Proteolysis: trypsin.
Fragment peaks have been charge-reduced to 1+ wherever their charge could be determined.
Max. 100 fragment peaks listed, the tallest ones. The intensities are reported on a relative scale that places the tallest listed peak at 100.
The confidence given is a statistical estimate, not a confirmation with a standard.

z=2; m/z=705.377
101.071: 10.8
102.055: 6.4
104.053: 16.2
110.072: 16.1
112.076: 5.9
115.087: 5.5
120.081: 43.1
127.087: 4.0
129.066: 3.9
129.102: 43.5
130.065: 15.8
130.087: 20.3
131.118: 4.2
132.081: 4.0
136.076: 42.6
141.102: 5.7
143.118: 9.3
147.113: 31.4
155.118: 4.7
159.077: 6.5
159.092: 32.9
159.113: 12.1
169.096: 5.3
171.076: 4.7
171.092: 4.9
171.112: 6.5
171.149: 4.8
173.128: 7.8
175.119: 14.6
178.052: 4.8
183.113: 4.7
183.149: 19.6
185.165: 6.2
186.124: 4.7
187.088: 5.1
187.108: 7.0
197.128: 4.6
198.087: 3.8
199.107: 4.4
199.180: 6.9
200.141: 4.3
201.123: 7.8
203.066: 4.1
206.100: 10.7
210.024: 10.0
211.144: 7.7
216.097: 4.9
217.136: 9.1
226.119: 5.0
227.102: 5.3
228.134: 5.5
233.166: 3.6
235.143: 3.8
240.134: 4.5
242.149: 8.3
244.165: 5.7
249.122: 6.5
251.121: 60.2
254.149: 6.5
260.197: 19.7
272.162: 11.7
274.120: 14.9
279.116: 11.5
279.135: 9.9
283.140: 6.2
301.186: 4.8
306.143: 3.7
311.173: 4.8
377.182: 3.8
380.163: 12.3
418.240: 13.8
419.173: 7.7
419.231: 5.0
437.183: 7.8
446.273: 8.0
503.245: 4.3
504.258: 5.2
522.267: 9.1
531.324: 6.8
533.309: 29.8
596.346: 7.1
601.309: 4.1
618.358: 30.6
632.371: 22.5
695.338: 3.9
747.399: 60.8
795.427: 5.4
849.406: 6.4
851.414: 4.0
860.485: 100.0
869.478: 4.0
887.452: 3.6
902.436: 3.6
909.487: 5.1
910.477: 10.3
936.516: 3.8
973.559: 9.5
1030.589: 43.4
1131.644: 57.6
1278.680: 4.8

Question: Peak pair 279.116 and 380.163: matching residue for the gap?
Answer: The interval measures 101.047 and matches threonine (T), residue mass 101.048.

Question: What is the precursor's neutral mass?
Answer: It comes to 1408.739 Da, via (m/z − 1.00728) × 2.

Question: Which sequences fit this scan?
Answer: MFTGIIESIGSVR
Match confidence: 99%

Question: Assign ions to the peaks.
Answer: {"y1": 175.119, "y4": 418.240, "y5": 531.324, "y6": 618.358, "y7": 747.399, "y8": 860.485, "y9": 973.559, "y10": 1030.589, "y11": 1131.644, "b2": 279.116, "b3": 380.163, "b4": 437.183, "b4-18": 419.173, "a2": 251.121, "int. GI-28": 143.118, "int. TG": 159.077, "int. SV-28": 159.113, "int. SV-18": 169.096, "int. GI": 171.112, "int. SI-28": 173.128, "int. SI-18": 183.113, "int. SV": 187.108, "int. SI": 201.123, "int. FT": 249.122, "int. TGI-18": 254.149, "int. TGI": 272.162, "int. FTG": 306.143, "int. FTGI": 419.231, "imm E": 102.055, "imm M": 104.053, "imm F": 120.081}

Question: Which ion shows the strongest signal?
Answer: m/z: 860.485 | Ion: y8 | Description: the last 8 residues (IESIGSVR), charge 1+

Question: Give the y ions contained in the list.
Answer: y1, y4, y5, y6, y7, y8, y9, y10 and y11.

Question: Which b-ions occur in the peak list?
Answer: b2, b3 and b4.